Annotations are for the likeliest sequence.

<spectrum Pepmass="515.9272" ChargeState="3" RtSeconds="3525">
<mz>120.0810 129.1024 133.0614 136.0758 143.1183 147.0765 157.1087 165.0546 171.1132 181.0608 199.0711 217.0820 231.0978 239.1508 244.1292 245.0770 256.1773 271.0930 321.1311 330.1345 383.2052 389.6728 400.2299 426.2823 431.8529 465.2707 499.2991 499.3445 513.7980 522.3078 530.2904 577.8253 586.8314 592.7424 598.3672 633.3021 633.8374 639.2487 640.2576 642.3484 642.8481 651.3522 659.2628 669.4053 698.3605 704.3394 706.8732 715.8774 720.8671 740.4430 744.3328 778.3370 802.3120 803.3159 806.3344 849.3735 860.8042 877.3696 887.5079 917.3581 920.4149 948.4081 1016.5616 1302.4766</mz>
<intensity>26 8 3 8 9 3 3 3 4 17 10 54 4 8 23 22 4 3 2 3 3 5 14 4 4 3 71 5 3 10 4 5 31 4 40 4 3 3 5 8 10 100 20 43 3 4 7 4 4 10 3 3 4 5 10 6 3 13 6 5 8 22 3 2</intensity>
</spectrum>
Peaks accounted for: 147.0765 = y1; 244.1292 = y2; 400.2299 = y3; 499.2991 = y4; 598.3672 = y5; 669.4053 = y6; 740.4430 = y7; 887.5079 = y8; 522.3078 = y9^2; 586.8314 = y10^2; 651.3522 = y11^2; 715.8774 = y12^2; 245.0770 = b2; 659.2628 = b5; 330.1345 = b5^2; 806.3344 = b6; 877.3696 = b7; 948.4081 = b8; 383.2052 = y3-17; 513.7980 = y9-17^2; 577.8253 = y10-18^2; 642.3484 = y11-18^2; 706.8732 = y12-18^2; 321.1311 = b5-18^2; 217.0820 = a2; 778.3370 = a6; 849.3735 = a7; 920.4149 = a8; 143.1183 = int AV-28; 171.1132 = int AV; 256.1773 = int VR; 426.2823 = int AVVR; 120.0810 = Imm-F; 642.8481 = y11-18^2+i
Call: DEEERFAAVVRPQ (confidence 99%)
Modifications: none; Backbone bonds with an ion: 12 of 12; Protein's organism: Trichoplusia ni; Precursor neutral mass: 1544.760 Da

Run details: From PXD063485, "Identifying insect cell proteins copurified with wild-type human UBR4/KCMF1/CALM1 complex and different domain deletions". The sample material stems from Trichoplusia ni. Sample conditions: strain: High Five cells; material: purified recombinant human UBR4/KCMF1/CALM1 complex with copurified insect proteins; extract: HisTrap affinity and size-exclusion purification. Peptides were produced with Asp-N as the protease. Fragment spectra were generated by HCD and measured on Orbitrap Exploris 480.